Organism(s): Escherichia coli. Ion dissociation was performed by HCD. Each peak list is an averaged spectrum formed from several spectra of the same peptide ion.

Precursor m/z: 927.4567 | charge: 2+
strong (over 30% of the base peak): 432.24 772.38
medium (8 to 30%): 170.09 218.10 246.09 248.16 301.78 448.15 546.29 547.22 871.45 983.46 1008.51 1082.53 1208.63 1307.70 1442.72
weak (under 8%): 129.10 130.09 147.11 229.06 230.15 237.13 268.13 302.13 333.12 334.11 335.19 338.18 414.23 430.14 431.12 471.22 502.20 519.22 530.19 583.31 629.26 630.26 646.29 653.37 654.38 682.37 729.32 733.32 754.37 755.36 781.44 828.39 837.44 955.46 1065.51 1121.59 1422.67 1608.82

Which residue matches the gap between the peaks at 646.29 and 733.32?
Gap: 87.03 | Match: serine (S) | Residue mass: 87.03

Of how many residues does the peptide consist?
It contains 17 residues.

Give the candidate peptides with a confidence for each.
NMSDVVSLHVPENPSTK
Match confidence: very high

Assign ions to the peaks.
129.10 → y1-H2O
130.09 → y1-NH3
147.11 → y1
218.10 → a2
229.06 → b2-NH3
230.15 → y2-H2O
237.13 → internal-HV
246.09 → b2
248.16 → y2
302.13 → internal-SDV
333.12 → b3
334.11 → internal-MSD
335.19 → y3
338.18 → internal-SLH
414.23 → y4-H2O
430.14 → b4-H2O
431.12 → b4-NH3
432.24 → y4
448.15 → b4
519.22 → a5
530.19 → b5-NH3
546.29 → y5
547.22 → b5
629.26 → b6-NH3
630.26 → b6-NH3 isotope
646.29 → b6
733.32 → b7
754.37 → y7-H2O
755.36 → y7-NH3
772.38 → y7
828.39 → b8-H2O
871.45 → y8
955.46 → a9
983.46 → b9
1008.51 → y9
1065.51 → b10-NH3
1082.53 → b10
1121.59 → y10
1208.63 → y11
1307.70 → y12
1422.67 → b13
1608.82 → y15

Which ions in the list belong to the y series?
y1, y2, y3, y4, y5, y7, y8, y9, y10, y11, y12 and y15.

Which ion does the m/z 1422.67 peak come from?
The peak at m/z 1422.67 belongs to b13, i.e. the first 13 residues (NMSDVVSLHVPEN), charge 1+.

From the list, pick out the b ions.
b2, b3, b4, b5, b6, b7, b9, b10 and b13.

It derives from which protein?
D-3-phosphoglycerate dehydrogenase (serA, P0A9T0), residues 202 to 218.